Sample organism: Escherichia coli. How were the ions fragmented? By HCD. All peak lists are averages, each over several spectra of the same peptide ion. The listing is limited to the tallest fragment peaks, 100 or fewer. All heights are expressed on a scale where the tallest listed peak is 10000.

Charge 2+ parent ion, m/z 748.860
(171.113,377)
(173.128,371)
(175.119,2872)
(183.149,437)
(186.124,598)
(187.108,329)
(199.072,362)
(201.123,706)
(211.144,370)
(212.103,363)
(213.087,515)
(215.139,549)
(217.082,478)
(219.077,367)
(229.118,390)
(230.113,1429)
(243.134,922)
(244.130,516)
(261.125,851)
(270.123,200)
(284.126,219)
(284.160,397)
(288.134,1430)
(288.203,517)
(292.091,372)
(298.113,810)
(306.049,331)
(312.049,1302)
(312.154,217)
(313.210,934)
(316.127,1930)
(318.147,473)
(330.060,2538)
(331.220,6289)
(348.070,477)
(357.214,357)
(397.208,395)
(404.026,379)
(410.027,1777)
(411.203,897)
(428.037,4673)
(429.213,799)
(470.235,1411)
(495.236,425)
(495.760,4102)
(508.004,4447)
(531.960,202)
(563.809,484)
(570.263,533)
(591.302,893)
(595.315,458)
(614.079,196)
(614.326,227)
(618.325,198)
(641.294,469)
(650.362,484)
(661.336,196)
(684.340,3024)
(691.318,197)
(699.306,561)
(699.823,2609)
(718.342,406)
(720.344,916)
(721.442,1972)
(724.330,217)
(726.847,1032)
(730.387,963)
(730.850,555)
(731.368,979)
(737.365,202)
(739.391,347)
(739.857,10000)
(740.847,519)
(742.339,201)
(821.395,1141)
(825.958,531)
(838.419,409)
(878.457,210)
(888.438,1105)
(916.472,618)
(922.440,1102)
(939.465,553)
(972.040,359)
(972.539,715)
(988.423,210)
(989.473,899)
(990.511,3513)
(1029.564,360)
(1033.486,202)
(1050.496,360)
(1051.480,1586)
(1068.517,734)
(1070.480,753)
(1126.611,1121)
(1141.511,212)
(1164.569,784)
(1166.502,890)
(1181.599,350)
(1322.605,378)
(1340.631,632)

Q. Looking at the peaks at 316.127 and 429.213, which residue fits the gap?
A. The spacing comes out at 113.086. That corresponds to leucine or isoleucine (L/I), residue mass 113.084.

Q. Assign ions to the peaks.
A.
739.86 → prec-18(2+)
331.22 → y2
684.34 → y11(2+)
175.12 → y1
316.13 → b2
1051.48 → b9
288.13 → a2
230.11 → TGA internal
470.24 → y8(2+)
821.40 → y7-17
922.44 → y8-17
313.21 → y2-18
243.13 → LE internal
720.34 → y6-17
411.20 → b3-18
591.30 → y10(2+)
1166.50 → b10
298.11 → b2-18
429.21 → b3
1164.57 → y10-17
1068.52 → y9
939.47 → y8
215.14 → LE-28 internal
641.29 → b5-18
838.42 → y7
1322.61 → b11
212.10 → TGA-18 internal
1050.50 → y9-18
1181.60 → y10
737.37 → y6
742.34 → b6-18

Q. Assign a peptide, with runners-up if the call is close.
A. EWLETTGAYDRR
Match confidence: 0.99

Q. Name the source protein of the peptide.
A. Uncharacterized protein YqjK (yqjK, Q47710), residues 31 to 42.

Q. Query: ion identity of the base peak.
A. m/z 739.857 is identified as prec-18(2+), representing the whole peptide after loss of water.

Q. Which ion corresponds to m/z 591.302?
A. The peak at m/z 591.302 is y10(2+): the last 10 residues (LETTGAYDRR), charge 2+.

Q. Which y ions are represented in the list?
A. y1, y2, y6, y7, y8, y9, y10 and y11.